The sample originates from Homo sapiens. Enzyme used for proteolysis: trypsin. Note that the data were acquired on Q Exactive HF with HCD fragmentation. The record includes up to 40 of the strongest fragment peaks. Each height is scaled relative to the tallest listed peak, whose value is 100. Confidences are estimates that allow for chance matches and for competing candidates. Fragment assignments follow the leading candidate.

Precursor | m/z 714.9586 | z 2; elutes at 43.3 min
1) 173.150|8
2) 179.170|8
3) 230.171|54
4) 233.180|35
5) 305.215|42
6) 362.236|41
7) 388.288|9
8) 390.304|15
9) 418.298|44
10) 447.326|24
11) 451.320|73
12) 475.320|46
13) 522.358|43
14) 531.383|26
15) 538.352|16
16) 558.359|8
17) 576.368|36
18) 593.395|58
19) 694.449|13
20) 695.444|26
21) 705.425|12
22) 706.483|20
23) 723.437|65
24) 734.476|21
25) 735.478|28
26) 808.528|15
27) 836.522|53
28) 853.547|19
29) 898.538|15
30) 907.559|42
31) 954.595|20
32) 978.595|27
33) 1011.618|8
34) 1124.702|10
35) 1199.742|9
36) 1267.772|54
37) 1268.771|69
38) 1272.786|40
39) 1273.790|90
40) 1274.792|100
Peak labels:
* 305.215 = cleaved tag
* 362.236 = b1
* 447.326 = a2
* 451.320 = y1
* 475.320 = b2
* 522.358 = y2
* 558.359 = b3-H2O
* 576.368 = b3
* 593.395 = y3
* 695.444 = a4
* 705.425 = b4-H2O
* 706.483 = y4
* 723.437 = b4
* 808.528 = a5
* 836.522 = b5
* 853.547 = y5
* 907.559 = b6
* 954.595 = y6
* 978.595 = b7
Best candidate: (tmtpro)-GITFIAAK(tmtpro) (99%)
Chemical formula: C55[13C]14H115N11[15N]4O16
Monoisotopic mass: 1427.8997 Da
Error: +2.0 ppm
Intensity explained: 50%
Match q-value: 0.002
Protein: Cathepsin D (CTSD, P07339)
Position in protein: 187-194
Protein's organism: Homo sapiens
Neutral mass: 1427.903 Da
Stretches of unproven order: none